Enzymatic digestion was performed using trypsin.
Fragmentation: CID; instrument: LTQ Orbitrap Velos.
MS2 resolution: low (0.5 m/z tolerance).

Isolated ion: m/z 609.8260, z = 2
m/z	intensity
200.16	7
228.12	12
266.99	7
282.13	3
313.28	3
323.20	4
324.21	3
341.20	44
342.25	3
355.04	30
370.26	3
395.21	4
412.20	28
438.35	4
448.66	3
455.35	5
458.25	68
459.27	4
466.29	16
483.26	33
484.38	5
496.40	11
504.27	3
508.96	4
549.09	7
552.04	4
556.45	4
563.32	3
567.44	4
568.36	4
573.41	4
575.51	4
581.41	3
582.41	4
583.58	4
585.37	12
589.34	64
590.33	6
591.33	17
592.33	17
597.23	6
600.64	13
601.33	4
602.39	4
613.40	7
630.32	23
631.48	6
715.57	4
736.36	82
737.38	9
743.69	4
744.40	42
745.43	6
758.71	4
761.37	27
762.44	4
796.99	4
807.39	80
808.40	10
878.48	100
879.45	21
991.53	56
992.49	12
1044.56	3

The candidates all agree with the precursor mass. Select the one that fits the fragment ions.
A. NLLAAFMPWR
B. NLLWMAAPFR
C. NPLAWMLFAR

Choose A, NLLAAFMPWR.

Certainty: almost certain
Labelled peaks:
200.16,a2
228.12,b2
313.28,a3
323.20,b3-H2O
341.20,b3
395.21,b4-NH3
412.20,b4
458.25,y3
459.27,y3 M+1
466.29,b5-NH3
483.26,b5
484.38,b5 M+1
496.40,y8²⁺
589.34,y4
590.33,y4 M+1
600.64,p-H2O²⁺
602.39,a6
613.40,b6-NH3
630.32,b6
631.48,b6 M+1
736.36,y5
737.38,y5 M+1
744.40,b7-NH3
745.43,b7-NH3 M+1
761.37,b7
762.44,b7 M+1
807.39,y6
808.40,y6 M+1
878.48,y7
879.45,y7 M+1
991.53,y8
992.49,y8 M+1
1044.56,b9